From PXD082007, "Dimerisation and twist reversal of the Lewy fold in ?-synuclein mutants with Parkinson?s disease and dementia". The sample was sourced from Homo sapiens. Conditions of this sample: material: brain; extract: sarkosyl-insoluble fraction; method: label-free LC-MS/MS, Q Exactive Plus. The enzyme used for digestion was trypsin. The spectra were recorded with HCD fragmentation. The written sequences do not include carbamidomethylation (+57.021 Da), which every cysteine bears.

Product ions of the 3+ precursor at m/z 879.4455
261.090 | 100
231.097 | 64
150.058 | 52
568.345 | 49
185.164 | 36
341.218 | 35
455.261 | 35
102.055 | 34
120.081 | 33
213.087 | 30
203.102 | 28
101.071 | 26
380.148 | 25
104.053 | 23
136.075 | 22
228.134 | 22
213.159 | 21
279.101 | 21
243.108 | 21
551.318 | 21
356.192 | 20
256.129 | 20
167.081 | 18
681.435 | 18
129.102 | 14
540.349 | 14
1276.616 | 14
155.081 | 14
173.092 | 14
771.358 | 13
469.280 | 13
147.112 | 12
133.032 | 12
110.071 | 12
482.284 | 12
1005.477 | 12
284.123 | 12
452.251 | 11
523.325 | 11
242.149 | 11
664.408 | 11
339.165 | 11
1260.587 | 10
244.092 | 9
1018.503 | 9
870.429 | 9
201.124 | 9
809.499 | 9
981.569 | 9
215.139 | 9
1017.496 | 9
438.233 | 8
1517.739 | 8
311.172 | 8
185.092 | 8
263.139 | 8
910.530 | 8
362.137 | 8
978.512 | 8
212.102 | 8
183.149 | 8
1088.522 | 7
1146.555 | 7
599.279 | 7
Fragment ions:
mz,ion
261.09,y2-H2O+
231.10,int(TE)
150.06,y1+
568.35,b5+
185.16,a2+
341.22,b3+
455.26,b4+
102.06,E immonium
120.08,F immonium
213.09,int(TE-H2O)
203.10,int(TE-CO)
101.07,Q immonium
380.15,y3+
104.05,M immonium
228.13,int(VQ)
213.16,b2+
279.10,y2+
243.11,int(QN)
551.32,b5-NH3+
356.19,int(QNI)
681.44,b6+
540.35,a5+
155.08,int(TA-H2O)
173.09,int(TA)
242.15,int(IQ)
664.41,b6-NH3+
244.09,int(DQ)
981.57,b9+
438.23,b4-NH3+
910.53,b8+
362.14,y3-H2O+
Shortlist:
1. LVQNIIQTAVDQFVRTEETATEM (99%)
Modifications: none
Elemental formula: C113H186N30O40S
Mass error: -0.6 ppm
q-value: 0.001
Protein: A-kinase anchor protein 12 (AKAP12, Q02952)
Location: 1549-1571
Protein's organism: Homo sapiens
Peptide ends: one end was not made by the enzyme